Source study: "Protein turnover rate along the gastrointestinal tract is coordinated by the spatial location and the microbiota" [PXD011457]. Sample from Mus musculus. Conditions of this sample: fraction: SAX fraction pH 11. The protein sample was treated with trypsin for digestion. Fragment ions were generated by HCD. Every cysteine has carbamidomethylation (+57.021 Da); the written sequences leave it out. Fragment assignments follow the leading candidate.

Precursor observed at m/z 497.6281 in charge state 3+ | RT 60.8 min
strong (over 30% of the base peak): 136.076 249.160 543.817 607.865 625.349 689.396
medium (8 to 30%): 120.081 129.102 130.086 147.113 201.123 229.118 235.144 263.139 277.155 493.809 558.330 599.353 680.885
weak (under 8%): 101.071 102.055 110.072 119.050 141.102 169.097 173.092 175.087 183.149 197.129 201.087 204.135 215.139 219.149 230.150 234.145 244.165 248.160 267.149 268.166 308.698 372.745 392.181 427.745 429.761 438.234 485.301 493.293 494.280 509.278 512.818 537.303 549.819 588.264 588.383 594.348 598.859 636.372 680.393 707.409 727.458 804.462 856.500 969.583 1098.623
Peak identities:
147.113,y1 +K
248.160,y2 +T
588.383,y5 +ARL
372.745,y6 2+ +R
493.809,y8 2+ +IE
558.330,y9 2+ +E
607.865,y10 2+ +V
689.396,y11 2+ +Y
277.155,b2 +IY
129.102,y1-H2O
130.086,y1-NH3
230.150,y2-H2O
727.458,y6-NH3
856.500,y7-NH3
969.583,y8-NH3
1098.623,y9-NH3
549.819,y9-NH3 2+
598.859,y10-H2O 2+
599.353,y10-NH3 2+
680.393,y11-H2O 2+
680.885,y11-NH3 2+
249.160,a2
197.129,internal-LT-H2O
201.123,internal-VE-CO
215.139,internal-LT
229.118,internal-VE
235.144,internal-YV-CO
263.139,internal-YV
392.181,internal-YVE
102.055,imm(E)
136.076,imm(Y)
Assignment: IYVEIERARLTK, almost certain
Modifications: none | Chemical formula: C67H115N19O19 | Calculated mass: 1489.8617 Da | Precursor error: +0.5 ppm | Bonds covered: 8 of 11 | Organism: Mus musculus | Order taken from the database: I5-E6, A8-L10